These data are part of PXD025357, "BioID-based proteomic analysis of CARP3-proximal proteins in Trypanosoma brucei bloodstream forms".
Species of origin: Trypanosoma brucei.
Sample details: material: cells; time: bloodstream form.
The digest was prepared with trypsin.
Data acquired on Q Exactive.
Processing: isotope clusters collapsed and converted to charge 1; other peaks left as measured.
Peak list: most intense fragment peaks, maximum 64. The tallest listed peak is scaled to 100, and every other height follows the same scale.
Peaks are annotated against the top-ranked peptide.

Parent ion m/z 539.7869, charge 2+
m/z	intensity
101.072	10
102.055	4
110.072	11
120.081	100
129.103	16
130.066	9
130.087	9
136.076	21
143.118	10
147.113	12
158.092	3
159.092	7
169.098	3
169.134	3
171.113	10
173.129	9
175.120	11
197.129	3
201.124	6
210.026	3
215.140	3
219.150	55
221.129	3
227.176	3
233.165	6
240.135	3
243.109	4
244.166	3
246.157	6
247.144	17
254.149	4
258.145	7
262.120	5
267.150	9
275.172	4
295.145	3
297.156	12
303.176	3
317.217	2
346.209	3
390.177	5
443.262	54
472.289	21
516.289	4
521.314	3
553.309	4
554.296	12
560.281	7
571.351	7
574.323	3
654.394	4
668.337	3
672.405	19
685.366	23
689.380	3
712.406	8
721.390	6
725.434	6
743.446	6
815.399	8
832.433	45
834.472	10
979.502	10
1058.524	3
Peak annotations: 120.081 imm. F; 219.150 a(2); 443.262 y(4); 832.433 y(7); 685.366 y(6); 247.144 b(2); 129.103 y(1)-18; 147.113 y(1); 297.156 int. QPA; 554.296 y(5)-17; 101.072 imm. Q; 979.502 y(8); 267.150 int. FF-28; 130.087 y(1)-17; 815.399 y(7)-17; 258.145 y(2)-17; 390.177 int. FNQ; 262.120 int. FN; 275.172 y(2); 243.109 int. NQ; 668.337 y(6)-17; 295.145 int. FF; 346.209 y(3); 169.098 int. PA
Top hit: VFFNQPAQK [confident]
Formula: C51H75N13O13
Calculated monoisotopic mass: 1077.5607 Da
Error: -1.4 ppm
Intensity explained: 62%
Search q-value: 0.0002
Neutral mass: 1077.559 Da
Order not fixed by the main ion series: N4-Q5